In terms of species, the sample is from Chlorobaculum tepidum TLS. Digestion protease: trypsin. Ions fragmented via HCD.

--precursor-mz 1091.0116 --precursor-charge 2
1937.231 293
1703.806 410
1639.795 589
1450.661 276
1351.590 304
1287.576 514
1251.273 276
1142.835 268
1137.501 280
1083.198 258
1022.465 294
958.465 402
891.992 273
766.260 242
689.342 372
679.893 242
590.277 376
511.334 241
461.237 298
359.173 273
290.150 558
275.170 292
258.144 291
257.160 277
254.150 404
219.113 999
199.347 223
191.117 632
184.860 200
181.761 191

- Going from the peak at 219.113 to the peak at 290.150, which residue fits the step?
  The separation is 71.037, consistent with alanine (A) at residue mass 71.037.

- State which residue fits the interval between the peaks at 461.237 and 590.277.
  The match is glutamate (E): gap 129.040, residue mass 129.043.

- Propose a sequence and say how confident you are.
    AFASTPGVVDVDWM[Oxidation]VEADQK 99%

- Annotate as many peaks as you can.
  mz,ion
191.117,a2
219.113,b2
254.150,internal-PGV
257.160,y2-H2O
258.144,y2-NH3
275.170,y2
290.150,b3
359.173,b4-H2O
461.237,y4
590.277,y5
689.342,y6
958.465,y8-CH4SO
1022.465,y8
1137.501,y9
1351.590,y11
1450.661,y12
1639.795,y15-CH4SO
1703.806,y15

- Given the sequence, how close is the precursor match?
  The computed m/z is 1091.0121; the error is therefore -0.4 ppm.

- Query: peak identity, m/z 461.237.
  Ion y4 is the peak at m/z 461.237: the last 4 residues (ADQK), charge 1+.